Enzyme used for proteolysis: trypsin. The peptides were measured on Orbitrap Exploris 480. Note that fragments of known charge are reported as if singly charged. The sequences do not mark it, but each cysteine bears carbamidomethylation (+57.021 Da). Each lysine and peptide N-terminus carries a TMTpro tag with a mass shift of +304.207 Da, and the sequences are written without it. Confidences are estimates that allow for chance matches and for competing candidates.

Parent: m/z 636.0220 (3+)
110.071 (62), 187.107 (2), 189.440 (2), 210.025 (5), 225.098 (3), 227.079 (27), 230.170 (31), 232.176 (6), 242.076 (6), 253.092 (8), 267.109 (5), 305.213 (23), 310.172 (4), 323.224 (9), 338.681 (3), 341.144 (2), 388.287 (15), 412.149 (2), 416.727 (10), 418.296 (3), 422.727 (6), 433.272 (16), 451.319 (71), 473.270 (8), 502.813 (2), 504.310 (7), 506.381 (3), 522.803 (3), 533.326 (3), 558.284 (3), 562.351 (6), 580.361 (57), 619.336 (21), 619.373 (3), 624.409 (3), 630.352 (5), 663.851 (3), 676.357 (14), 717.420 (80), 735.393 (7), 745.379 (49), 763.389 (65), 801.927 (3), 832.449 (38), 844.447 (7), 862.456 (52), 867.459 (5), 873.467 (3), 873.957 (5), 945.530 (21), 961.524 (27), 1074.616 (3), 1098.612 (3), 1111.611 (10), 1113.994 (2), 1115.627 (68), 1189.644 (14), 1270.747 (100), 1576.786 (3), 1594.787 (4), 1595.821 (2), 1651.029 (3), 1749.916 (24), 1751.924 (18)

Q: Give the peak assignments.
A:
  717.42 y3
  451.32 y1
  763.39 b5
  110.07 immonium H
  580.36 y2
  862.46 b6
  745.38 b5-H2O
  832.45 y4
  961.52 b7
  305.21 tag ion
  619.34 b3
  945.53 y5
  433.27 b1
  1189.64 b9
  676.36 b4
  416.73 y4++
  473.27 y5++
  253.09 int DH
  504.31 b2
  844.45 b6-H2O
  735.39 a5
  562.35 y2-H2O
  630.35 p-NH3+++
  267.11 int HE
  225.10 int DH-CO
  663.85 b10++
  1074.62 b8
  522.80 y6++
  187.11 int SV

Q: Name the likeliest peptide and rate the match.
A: QADGSVVLDHEK, 99%

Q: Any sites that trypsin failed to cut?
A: No site was missed.

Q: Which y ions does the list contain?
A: y1, y2, y3, y4, y5 and y6.

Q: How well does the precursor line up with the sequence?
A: Error in ppm: -0.6 (calculated m/z 636.0224).